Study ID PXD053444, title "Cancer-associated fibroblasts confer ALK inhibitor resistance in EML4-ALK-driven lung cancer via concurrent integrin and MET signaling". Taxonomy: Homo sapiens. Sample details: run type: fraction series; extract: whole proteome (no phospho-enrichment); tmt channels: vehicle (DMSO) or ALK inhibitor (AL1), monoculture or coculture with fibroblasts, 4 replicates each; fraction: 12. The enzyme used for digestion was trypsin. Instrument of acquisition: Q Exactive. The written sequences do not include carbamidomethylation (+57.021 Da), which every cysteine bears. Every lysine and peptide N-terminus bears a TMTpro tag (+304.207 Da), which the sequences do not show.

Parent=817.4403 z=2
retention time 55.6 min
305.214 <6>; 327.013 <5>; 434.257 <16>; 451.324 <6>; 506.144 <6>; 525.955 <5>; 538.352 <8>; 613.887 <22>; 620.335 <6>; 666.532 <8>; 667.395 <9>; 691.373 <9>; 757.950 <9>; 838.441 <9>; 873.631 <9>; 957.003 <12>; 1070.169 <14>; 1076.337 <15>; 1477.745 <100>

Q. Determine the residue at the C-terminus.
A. Lysine, K.

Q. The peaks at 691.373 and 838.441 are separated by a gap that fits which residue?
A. The residue mass of phenylalanine (F) is 147.068, which matches the gap of 147.068.

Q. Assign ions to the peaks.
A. 451.32 = y1 +K; 538.35 = y2 +S; 667.40 = y3 +E; 434.26 = b1 +E; 620.34 = b2 +W; 691.37 = b3 +A; 838.44 = b4 +F; 305.21 = cleaved tag

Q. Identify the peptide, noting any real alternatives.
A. EWAFEESK
Certainty: confident

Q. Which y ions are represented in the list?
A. y1, y2 and y3.

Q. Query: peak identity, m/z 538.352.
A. At m/z 538.352: y2, corresponding to the last 2 residues (SK), charge 1+.